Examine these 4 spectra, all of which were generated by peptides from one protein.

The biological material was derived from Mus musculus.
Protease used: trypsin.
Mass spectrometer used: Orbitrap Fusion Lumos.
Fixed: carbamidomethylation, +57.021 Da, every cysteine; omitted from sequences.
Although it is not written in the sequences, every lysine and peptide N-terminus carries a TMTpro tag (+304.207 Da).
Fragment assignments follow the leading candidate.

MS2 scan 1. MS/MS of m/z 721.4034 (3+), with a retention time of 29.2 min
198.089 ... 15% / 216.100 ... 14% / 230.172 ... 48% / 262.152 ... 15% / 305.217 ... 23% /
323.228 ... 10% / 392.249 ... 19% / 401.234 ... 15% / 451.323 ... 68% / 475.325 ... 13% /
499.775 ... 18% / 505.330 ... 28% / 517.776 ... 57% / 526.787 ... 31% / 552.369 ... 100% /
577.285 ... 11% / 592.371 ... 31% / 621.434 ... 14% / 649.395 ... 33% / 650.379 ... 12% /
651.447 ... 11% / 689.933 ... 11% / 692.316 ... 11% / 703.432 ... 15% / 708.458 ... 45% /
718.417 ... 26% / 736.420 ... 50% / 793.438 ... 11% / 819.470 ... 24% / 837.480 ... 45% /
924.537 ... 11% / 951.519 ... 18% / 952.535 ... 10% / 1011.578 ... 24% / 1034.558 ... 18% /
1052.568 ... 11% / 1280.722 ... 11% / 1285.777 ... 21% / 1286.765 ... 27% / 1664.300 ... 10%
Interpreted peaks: 451.32 = y1; 552.37 = y2; 651.45 = y3; 708.46 = y4; 924.54 = y6; 1011.58 = y7; 392.25 = b1; 505.33 = b2; 592.37 = b3; 649.40 = b4; 736.42 = b5; 837.48 = b6; 951.52 = b7; 1052.57 = b8; 718.42 = b5-H2O; 819.47 = b6-H2O; 1034.56 = b8-H2O; 198.09 = internal-TN-H2O; 216.10 = internal-TN; 305.22 = cleaved tag
Candidate: SLSGSTNTVSSEGVTK
How sure: firm

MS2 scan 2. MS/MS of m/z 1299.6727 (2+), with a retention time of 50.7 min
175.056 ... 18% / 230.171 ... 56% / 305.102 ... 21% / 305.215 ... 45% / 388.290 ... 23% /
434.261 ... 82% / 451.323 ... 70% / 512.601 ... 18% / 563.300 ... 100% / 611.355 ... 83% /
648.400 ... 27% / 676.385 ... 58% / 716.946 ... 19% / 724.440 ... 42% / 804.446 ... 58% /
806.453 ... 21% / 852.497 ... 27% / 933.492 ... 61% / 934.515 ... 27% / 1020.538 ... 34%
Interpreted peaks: 451.32 = y1; 611.36 = y2; 724.44 = y3; 852.50 = y4; 434.26 = b1; 563.30 = b2; 676.39 = b3; 804.45 = b4; 933.49 = b5; 1020.54 = b6; 648.40 = a3; 305.22 = cleaved tag
Candidate: EEIQESLTSDYFQICK
How sure: firm

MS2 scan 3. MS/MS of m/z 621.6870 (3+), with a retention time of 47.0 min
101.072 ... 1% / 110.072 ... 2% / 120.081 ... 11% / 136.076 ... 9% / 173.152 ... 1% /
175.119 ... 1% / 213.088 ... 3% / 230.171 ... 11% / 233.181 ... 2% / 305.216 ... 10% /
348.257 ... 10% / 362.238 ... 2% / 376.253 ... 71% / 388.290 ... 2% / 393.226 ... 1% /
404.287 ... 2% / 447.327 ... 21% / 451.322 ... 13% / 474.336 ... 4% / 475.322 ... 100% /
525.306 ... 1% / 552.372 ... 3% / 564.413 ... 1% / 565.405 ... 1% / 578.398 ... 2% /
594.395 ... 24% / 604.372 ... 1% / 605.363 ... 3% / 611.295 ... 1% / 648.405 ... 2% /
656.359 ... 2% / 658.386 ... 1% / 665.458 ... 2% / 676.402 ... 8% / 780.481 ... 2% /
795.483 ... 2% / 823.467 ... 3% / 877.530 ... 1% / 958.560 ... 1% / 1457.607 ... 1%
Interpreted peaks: 451.32 = y1; 552.37 = y2; 665.46 = y3; 780.48 = y4; 877.53 = y5; 362.24 = b1; 475.32 = b2; 676.40 = b4; 823.47 = b5; 658.39 = b4-H2O; 447.33 = a2; 648.41 = a4; 213.09 = internal-PD; 120.08 = imm(F); 136.08 = imm(Y); 305.22 = cleaved tag
Candidate: GLSNFYPDLTK
How sure: good

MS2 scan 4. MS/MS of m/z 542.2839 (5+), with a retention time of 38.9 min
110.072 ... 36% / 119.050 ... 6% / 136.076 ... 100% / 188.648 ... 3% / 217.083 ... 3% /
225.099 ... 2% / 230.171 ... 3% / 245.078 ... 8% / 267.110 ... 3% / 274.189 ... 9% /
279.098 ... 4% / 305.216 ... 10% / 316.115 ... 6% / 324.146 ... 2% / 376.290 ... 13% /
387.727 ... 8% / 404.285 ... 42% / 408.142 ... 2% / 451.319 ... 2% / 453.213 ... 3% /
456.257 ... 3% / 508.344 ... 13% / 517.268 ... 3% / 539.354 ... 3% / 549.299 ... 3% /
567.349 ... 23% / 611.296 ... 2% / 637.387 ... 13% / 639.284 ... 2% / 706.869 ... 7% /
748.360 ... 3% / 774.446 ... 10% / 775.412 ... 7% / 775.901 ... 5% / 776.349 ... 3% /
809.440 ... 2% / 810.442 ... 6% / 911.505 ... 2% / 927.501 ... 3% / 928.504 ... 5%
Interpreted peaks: 451.32 = y1; 508.34 = y2; 637.39 = y3; 774.45 = y4; 387.73 = y4^2; 911.51 = y5; 456.26 = y5^2; 549.30 = y6^2; 706.87 = y9^2; 517.27 = y10^3; 404.29 = b1; 567.35 = b2; 376.29 = a1; 539.35 = a2; 217.08 = internal-DE-CO; 225.10 = internal-HS; 245.08 = internal-DE; 267.11 = internal-HE; 279.10 = internal-YD; 316.12 = internal-DEA; 324.15 = internal-WH; 408.14 = internal-YDE; 453.21 = internal-HSID; 110.07 = imm(H); 136.08 = imm(Y); 305.22 = cleaved tag
Candidate: VYYDEAIHSIDWHHEGK
How sure: firm

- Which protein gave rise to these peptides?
  Syntaxin-binding protein 5-like (Stxbp5l, Q5DQR4).

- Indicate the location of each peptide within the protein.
  EEIQESLTSDYFQICK (47-62), VYYDEAIHSIDWHHEGK (246-262), SLSGSTNTVSSEGVTK (588-603), GLSNFYPDLTK (709-719).

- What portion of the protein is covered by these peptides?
  Residue count: 60 covered of 1185 total (5%).